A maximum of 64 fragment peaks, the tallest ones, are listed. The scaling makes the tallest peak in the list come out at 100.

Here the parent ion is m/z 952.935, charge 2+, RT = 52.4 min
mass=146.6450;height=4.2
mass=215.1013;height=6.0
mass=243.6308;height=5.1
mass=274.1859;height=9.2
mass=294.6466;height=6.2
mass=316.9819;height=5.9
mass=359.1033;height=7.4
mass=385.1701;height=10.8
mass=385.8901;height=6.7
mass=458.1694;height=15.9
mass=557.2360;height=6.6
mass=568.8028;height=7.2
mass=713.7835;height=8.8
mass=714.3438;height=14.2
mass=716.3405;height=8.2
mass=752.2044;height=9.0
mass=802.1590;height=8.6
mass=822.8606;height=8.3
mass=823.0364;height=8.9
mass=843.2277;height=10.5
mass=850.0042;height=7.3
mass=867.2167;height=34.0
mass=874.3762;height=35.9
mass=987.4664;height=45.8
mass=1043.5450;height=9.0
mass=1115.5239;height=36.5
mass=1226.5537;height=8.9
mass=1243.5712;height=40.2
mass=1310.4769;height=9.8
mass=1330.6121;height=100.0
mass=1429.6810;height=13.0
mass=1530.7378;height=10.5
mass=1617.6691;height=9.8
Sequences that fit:
#1 VDC[+57.0215]TVSQQLC[+57.0215]SSHEVR - secure, 99%
PTMs: carbamidomethylation on C3 and carbamidomethylation on C10
Elemental formula: C75H125N25O29S2
Calculated monoisotopic mass: 1903.8516 Da
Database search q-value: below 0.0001
Source protein: TXNDC5 (MEDL_68026, A0A8S3VG93)
Residues: 98-113
Observed mass: 1903.855 Da
Residues whose order the peaks leave open: V1-D2, S11-E14, V15-R16
Fragment matches: 274.1859 = y2 | 714.3438 = y6 | 874.3762 = y7 | 987.4664 = y8 | 1115.5239 = y9 | 1243.5712 = y10 | 1330.6121 = y11 | 1429.6810 = y12 | 1530.7378 = y13 | 215.1013 = b2 | 1226.5537 = y10-NH3 | 458.1694 = b4-H2O | 557.2360 = b5-H2O

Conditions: Sample origin: Mytilus edulis. Sample conditions: material: digestive gland mitochondria; extract: phosphoprotein enrichment; treatment: hypoxia-reoxygenation (10 min anoxia, 15 min reoxygenation). The protease used was trypsin. Spectrometer: Q Exactive.